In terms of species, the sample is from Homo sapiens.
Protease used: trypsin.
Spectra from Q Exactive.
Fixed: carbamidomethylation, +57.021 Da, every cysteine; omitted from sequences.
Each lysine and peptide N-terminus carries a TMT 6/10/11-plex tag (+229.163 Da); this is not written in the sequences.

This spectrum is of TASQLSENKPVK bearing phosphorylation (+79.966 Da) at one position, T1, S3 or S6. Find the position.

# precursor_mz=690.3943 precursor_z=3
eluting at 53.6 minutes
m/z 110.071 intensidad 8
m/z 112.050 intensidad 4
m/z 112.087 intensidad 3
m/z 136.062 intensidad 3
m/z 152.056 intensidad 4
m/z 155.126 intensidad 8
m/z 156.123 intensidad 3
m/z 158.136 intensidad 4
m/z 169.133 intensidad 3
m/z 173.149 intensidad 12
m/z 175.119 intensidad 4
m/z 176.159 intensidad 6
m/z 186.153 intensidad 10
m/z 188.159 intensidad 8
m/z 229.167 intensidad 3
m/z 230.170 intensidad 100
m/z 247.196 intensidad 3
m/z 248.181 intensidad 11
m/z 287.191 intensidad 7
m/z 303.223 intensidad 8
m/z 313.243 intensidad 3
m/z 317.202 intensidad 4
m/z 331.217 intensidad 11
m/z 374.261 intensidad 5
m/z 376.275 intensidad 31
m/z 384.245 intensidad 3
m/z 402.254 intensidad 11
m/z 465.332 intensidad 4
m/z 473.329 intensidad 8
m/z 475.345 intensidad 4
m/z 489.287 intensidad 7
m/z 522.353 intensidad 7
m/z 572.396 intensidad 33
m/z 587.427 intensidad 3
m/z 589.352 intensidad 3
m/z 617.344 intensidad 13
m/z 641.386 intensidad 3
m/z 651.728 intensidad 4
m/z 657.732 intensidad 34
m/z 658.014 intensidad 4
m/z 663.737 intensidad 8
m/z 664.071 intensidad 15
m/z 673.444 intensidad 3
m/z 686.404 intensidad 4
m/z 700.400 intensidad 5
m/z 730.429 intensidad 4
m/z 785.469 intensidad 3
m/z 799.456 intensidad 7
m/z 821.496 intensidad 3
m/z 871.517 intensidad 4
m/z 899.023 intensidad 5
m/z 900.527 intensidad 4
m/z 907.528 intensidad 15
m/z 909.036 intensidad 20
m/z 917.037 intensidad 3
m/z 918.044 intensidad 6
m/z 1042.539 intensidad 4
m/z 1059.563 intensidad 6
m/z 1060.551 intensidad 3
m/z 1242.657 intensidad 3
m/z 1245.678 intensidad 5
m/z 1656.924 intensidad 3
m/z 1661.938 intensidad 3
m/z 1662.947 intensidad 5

Compatible with b3 at 489.287, b4 at 617.344 and b5 at 730.429: S6. Not compatible: S3. A modification at S6 accounts for b1 at 331.217, b2 at 402.254 and b4 at 617.344, whereas one at T1 does not. TASQLS[+79.9663]ENKPVK, with S6 as the site.

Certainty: 0.99
What each peak is: 376.28 is y1; 475.35 is y2; 572.40 is y3; 465.33 is y4^2; 522.35 is y5^2; 331.22 is b1; 402.25 is b2; 489.29 is b3; 617.34 is b4; 730.43 is b5; 785.47 is y10-H3PO4^2; 384.25 is b2-H2O; 799.46 is b6-H3PO4; 1042.54 is b8-H3PO4; 700.40 is b9-H3PO4^2; 303.22 is a1; 374.26 is a2; 589.35 is a4; 657.73 is precursor-H3PO4^3; 230.17 is intact tag